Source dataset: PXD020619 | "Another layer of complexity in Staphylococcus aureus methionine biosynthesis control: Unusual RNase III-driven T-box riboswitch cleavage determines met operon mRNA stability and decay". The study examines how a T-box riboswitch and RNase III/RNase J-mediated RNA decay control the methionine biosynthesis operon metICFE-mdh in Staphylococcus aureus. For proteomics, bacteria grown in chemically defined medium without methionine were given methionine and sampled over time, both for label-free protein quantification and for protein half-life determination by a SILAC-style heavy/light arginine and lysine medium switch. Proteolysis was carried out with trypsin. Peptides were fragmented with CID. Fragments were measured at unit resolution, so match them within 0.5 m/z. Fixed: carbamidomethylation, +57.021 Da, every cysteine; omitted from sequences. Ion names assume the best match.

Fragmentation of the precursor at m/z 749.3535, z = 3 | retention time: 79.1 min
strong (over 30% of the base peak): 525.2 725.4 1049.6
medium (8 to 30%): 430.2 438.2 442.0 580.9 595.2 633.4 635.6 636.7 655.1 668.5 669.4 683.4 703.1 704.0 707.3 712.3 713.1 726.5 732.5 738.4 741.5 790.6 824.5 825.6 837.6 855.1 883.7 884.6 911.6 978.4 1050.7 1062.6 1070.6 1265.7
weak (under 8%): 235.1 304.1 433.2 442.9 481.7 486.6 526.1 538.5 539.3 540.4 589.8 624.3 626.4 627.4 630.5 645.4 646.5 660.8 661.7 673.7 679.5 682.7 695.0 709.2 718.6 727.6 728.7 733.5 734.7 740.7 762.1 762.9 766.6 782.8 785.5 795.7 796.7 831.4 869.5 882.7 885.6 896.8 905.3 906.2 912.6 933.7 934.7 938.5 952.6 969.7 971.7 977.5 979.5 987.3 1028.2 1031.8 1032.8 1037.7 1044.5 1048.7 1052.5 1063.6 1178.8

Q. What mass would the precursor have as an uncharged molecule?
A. Neutral mass: 2245.039 Da; formula: (m/z − 1.00728) × 3.

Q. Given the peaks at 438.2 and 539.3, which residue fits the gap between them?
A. A gap of 101.1 fits threonine (T), residue mass 101.0.

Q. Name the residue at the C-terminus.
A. R = arginine.

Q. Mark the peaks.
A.
- y4, 438.2
- y5 +T, 539.3
- y7 +GE, 725.4
- y8 +V, 824.5
- y9 +S, 911.6
- y12 2+ +PNF, 635.6
- y18 2+, 1049.6
- b7, 977.5
- b9 2+ +PN, 595.2
- b11 2+ +FS, 712.3
- b17 3+, 655.1
- y7-H2O, 707.3
- b11-H2O 2+, 703.1
- a4, 525.2
- y6 or b10 2+, 668.5
- y8 isotope, 825.6
- y9 isotope, 912.6

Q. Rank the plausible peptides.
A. FMHHYNFPNFSVGETGPVR[Label:13C(6)15N(4)]
Probability: 99%

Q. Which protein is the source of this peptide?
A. Polyribonucleotide nucleotidyltransferase (pnp, A6QGH3), residues 380 to 398.

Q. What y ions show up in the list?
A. y4, y5, y7, y8, y9, y12 and y18.

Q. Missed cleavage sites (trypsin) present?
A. None were missed.

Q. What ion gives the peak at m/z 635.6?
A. The peak at m/z 635.6 is y12 2+: the last 12 residues (PNFSVGETGPVR), charge 2+.